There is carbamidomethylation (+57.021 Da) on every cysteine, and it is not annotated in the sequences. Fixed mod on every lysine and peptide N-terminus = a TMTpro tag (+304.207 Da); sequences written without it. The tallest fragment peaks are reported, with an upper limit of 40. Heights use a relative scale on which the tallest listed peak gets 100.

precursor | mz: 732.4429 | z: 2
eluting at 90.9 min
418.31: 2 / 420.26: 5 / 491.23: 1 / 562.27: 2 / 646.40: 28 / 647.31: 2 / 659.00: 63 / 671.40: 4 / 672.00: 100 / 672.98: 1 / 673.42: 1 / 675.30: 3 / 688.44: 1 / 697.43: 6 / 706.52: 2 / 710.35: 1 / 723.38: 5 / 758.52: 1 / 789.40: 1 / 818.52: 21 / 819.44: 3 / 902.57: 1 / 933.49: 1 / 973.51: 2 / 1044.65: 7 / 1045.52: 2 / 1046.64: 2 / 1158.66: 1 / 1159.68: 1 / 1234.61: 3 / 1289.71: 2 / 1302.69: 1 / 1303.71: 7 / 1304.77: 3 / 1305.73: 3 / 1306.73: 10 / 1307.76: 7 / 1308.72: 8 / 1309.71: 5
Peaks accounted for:
- b1, 420.26
- b2, 491.23
- b3, 562.27
- y6-NH3, 671.40
- b4, 675.30
- prec-H2O^2, 723.38
- y9, 973.51
- y10, 1044.65
- b9-H2O, 1158.66
- b9-H2O 13C, 1159.68
- b10, 1289.71
Possible identities:
- DAAITLSSLLR (0.90)
Monoisotopic mass: 1462.8680 Da
Mass error: +2.2 ppm
Explained intensity: 10%
Precursor neutral mass: 1462.871 Da

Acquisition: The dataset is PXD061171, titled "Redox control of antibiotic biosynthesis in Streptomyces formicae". Sample from Streptomyces formicae. Recorded for this sample: material: whole-cell biomass; medium: SFM agar; time: 5 days growth. Protease: trypsin. Instrument: Orbitrap Eclipse; fragmentation: CID. Expect fragment mass errors of up to 0.5 m/z.